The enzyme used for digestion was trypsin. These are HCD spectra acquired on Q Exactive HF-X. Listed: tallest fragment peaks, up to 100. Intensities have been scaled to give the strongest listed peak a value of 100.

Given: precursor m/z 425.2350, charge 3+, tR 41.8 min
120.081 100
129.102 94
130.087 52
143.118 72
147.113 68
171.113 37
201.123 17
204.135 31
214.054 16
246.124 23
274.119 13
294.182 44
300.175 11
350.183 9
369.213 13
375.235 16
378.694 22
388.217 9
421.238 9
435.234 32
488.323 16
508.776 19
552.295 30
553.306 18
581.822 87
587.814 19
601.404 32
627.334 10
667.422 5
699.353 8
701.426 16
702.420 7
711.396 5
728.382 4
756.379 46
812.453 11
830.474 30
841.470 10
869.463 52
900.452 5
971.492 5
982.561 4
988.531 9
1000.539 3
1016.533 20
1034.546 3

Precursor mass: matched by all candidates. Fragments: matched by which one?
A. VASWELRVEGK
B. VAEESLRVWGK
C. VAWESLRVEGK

Option A: VASWELRVEGK. How many b and y ions match? 8 for A, 5 for B and 6 for C.

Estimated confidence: very strong, 99%
Peak assignments: 129.102: y1-H2O | 143.118: a2 | 147.113: y1 | 130.087: y1-NH3 | 171.113: b2 | 204.135: y2 | 552.295: y9^2 | 830.474: y7 | 587.814: y10^2 | 508.776: y8^2 | 701.426: y6 | 812.453: y7-H2O